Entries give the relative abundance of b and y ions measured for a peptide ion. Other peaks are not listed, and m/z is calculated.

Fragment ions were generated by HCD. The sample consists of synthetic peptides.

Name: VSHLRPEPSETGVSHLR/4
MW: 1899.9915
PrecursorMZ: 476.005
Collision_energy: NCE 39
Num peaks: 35
175.119 38 y1
187.108 10 b2
213.135 24 y3^2+
256.651 25 y4^2+
288.203 32 y2
297.180 3 b5^2+
306.185 3 y5^2+
324.167 10 b3
334.696 5 y6^2+
385.219 4 y7^2+
410.227 8 b7^2+
425.262 30 y3
437.251 3 b4
458.754 5 b8^2+
493.257 6 y9^2+
502.270 12 b9^2+
512.294 100 y4
541.783 3 y10^2+
566.791 6 b10^2+
593.352 11 b5
611.362 13 y5
617.315 3 b11^2+
645.826 5 b12^2+
668.384 37 y6
732.881 2 y13^2+
769.432 21 y7
789.423 9 y14^2+
819.447 9 b7
898.474 6 y8
985.506 10 y9
1003.532 4 b9
1082.559 6 y10
1132.575 2 b10
1290.644 2 b12
1308.654 3 y12

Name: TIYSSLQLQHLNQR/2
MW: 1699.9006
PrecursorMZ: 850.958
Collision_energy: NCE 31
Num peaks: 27
175.119 13 y1
215.139 72 b2
303.178 11 y2
378.202 18 b3
417.220 42 y3
465.234 5 b4
518.786 7 y8^2+
530.305 40 y4
552.266 2 b5
575.328 13 y9^2+
618.844 21 y10^2+
662.360 39 y11^2+
665.350 5 b6
667.363 87 y5
743.892 100 y12^2+
793.409 10 b7
795.422 80 y6
800.434 7 y13^2+
906.493 8 b8
908.506 81 y7
1036.565 83 y8
1149.649 37 y9
1171.611 6 b10
1236.681 41 y10
1284.695 5 b11
1323.713 56 y11
1486.776 48 y12

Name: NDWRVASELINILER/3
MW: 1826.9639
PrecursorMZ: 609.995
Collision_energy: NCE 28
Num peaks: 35
175.119 8 y1
230.077 6 b2
265.668 1 y4^2+
286.632 1 b4^2+
304.162 10 y2
322.690 2 y5^2+
336.167 2 b5^2+
371.685 2 b6^2+
379.232 4 y6^2+
415.201 3 b7^2+
416.156 1 b3
417.246 37 y3
435.774 1 y7^2+
479.723 16 b8^2+
530.330 23 y4
536.265 11 b9^2+
572.258 2 b4
592.807 3 b10^2+
644.373 100 y5
649.828 3 b11^2+
671.326 3 b5
706.370 3 b12^2+
742.363 8 b6
757.457 40 y6
799.954 15 y13^2+
829.395 5 b7
857.468 5 y14^2+
870.541 10 y7
958.438 47 b8
999.583 2 y8
1071.522 43 b9
1086.615 3 y9
1157.652 1 y10
1184.606 5 b10
1298.649 3 b11

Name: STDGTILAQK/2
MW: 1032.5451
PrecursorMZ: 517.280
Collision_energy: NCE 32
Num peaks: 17
147.113 14 y1
189.087 56 b2
275.171 18 y2
286.692 1 y5^2+
304.114 5 b3
337.216 1 y6^2+
346.208 41 y3
361.135 3 b4
459.293 41 y4
462.183 2 b5
473.764 3 y9^2+
572.377 25 y5
673.424 14 y6
730.446 44 y7
759.388 1 b8
845.473 100 y8
946.520 2 y9

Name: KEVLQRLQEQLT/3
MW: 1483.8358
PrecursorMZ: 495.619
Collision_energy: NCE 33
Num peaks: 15
120.066 85 y1
233.150 14 y2
258.145 7 b2
357.213 13 b3
377.732 6 b6^2+
434.274 7 b7^2+
470.297 6 b4
498.303 34 b8^2+
562.825 69 b9^2+
598.356 2 b5
626.854 100 b10^2+
683.396 8 b11^2+
754.457 4 b6
1124.642 17 b9
1252.701 3 b10

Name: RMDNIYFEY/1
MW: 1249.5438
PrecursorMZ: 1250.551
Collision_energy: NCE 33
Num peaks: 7
288.149 8 b2
403.176 100 b3
517.219 16 b4
630.303 8 b5
793.366 10 b6
940.435 8 b7
1069.477 27 b8

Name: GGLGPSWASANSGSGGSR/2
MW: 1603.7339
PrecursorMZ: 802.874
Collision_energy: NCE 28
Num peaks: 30
175.119 3 y1
228.134 4 b3
262.151 2 y2
285.156 12 b4
319.172 3 y3
376.194 7 y4
382.208 3 b5
463.226 5 y5
469.241 10 b6
520.247 12 y6
568.758 5 y12^2+
607.279 17 y7
655.320 12 b7
660.800 71 y14^2+
689.311 56 y15^2+
721.322 28 y8
726.357 10 b8
745.853 14 y16^2+
774.363 3 y17^2+
792.359 28 y9
813.389 3 b9
879.391 88 y10
884.426 3 b10
950.429 100 y11
998.469 1 b11
1085.501 1 b12
1136.508 32 y12
1223.540 11 y13
1320.593 17 y14
1377.614 5 y15

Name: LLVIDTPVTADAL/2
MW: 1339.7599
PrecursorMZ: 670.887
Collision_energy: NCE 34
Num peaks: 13
132.102 41 y1
203.139 43 y2
227.175 100 b2
318.166 7 y3
326.244 52 b3
439.328 9 b4
490.251 5 y5
554.355 8 b5
655.403 26 b6
686.372 12 y7
752.455 9 b7
851.524 14 b8
952.571 3 b9

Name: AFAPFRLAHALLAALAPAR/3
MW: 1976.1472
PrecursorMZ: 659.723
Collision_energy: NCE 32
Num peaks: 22
175.119 13 y1
219.113 16 b2
290.150 5 b3
343.209 9 y3
414.246 21 y4
506.280 52 b9^2+
527.330 28 y5
541.798 100 b10^2+
598.340 83 b11^2+
654.882 27 b12^2+
669.404 73 y7
690.401 21 b13^2+
725.919 11 b14^2+
782.488 49 y8
844.510 35 y16^2+
874.493 24 b8
880.028 19 y17^2+
895.572 23 y9
966.609 15 y10
1011.552 8 b9
1082.589 4 b10
1195.673 6 b11

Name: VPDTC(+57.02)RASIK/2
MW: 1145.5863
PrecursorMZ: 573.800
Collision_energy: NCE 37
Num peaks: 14
147.113 23 y1
197.128 3 b2
260.197 4 y2
312.155 2 b3
347.229 2 y3
418.226 16 y7^2+
444.206 2 b8^2+
475.740 5 y8^2+
524.266 100 y9^2+
734.398 3 y6
835.445 23 y7
887.404 6 b8
950.472 37 y8
1047.525 22 y9

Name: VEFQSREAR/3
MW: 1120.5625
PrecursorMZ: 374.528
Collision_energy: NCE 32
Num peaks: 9
175.119 24 y1
229.118 5 b2
246.156 24 y2
309.670 3 y5^2+
373.699 8 y6^2+
438.714 6 b7^2+
447.233 96 y7^2+
504.245 2 b4
511.754 100 y8^2+

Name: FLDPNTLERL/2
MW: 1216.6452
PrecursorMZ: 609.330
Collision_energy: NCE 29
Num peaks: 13
132.102 5 y1
261.160 22 b2
288.203 4 y2
376.187 22 b3
417.246 3 y3
421.740 29 y7^2+
479.254 11 y8^2+
530.330 5 y4
631.377 6 y5
745.420 7 y6
842.473 100 y7
957.500 65 y8
1070.584 7 y9